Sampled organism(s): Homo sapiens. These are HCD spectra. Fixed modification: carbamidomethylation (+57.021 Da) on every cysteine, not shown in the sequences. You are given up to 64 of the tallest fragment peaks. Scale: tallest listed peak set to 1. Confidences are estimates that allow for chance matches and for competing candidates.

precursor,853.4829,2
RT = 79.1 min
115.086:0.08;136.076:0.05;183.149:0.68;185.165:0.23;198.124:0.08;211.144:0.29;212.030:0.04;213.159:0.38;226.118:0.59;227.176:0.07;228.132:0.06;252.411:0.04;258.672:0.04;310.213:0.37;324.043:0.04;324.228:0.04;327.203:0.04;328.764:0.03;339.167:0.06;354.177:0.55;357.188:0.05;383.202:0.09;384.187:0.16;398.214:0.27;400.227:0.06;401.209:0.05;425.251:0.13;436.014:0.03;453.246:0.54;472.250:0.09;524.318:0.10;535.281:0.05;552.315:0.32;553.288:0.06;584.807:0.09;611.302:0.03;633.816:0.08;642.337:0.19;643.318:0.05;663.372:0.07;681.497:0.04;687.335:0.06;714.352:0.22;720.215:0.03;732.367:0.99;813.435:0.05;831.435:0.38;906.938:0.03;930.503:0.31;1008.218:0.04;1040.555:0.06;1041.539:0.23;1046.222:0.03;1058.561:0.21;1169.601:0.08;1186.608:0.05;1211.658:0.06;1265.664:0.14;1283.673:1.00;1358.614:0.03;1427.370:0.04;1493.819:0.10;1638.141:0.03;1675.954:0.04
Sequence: VLPIPQQVVPYPQ(+0.98)RA
Certainty: confident, 99%
Runners-up: none close
Mods: deamidation on Q13; Monoisotopic mass: 1704.9563 Da; Error: -3.0 ppm; Share of listed intensity explained: 76%; Backbone bonds with an ion: 8 of 14; Neutral mass: 1704.951 Da
Annotation:
m/z 472.250: y4+
m/z 732.367: y6+
m/z 831.435: y7+
m/z 930.503: y8+
m/z 1058.561: y9+
m/z 1283.673: y11+
m/z 642.337: y11++
m/z 1493.819: y13+
m/z 213.159: b2+
m/z 310.213: b3+
m/z 357.188: y3-H2O+
m/z 1041.539: y9-NH3+
m/z 1169.601: y10-NH3+
m/z 185.165: a2+
m/z 183.149: internal LP-CO
m/z 198.124: internal PQ-CO
m/z 211.144: internal LP
m/z 226.118: internal PQ
m/z 228.132: internal QV
m/z 324.228: internal LPI
m/z 327.203: internal QVV
m/z 354.177: internal PQQ
m/z 383.202: internal PQ(+0.98)R
m/z 453.246: internal PQQV
m/z 552.315: internal PQQVV
m/z 643.318: internal PYPQ(+0.98)R
m/z 136.076: imm(Y)